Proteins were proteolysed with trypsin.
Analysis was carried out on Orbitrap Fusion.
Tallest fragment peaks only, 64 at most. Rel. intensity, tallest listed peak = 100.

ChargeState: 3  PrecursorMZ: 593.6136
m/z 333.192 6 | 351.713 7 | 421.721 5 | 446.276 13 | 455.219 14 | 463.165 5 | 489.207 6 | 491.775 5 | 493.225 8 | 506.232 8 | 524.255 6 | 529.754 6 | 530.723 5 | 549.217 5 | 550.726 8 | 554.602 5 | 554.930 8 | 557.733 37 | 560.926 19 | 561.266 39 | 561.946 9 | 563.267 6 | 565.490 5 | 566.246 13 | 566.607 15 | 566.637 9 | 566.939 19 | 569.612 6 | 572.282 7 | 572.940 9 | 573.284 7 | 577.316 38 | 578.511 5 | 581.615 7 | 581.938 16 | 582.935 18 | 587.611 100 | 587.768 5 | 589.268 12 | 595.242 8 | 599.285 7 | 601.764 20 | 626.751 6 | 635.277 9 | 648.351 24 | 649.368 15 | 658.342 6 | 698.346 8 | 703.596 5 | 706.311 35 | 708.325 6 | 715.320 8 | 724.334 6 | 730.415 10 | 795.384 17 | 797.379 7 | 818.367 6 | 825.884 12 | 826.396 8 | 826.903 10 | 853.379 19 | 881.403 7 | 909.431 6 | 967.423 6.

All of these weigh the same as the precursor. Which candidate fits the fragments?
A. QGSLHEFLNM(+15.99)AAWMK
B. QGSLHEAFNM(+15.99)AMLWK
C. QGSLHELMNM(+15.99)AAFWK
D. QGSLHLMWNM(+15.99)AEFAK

Answer B: QGSLHEAFNM(+15.99)AMLWK. Match counts for b and y ions: 2 for A, 11 for B, 3 for C and 2 for D.

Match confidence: 99%
Assignments: 333.192 = y2; 446.276 = y3; 577.316 = y4; 648.351 = y5; 795.384 = y6; 909.431 = y7; 455.219 = y7^2+; 797.379 = y13^2+; 825.884 = y14^2+; 566.246 = b10^2+; 601.764 = b11^2+; 506.232 = b5-17; 635.277 = b6-17; 706.311 = b7-17; 853.379 = b8-17; 967.423 = b9-17; 557.733 = b10-17^2+; 715.320 = b13-17^2+; 572.282 = parent-64^3+; 587.611 = parent-18^3+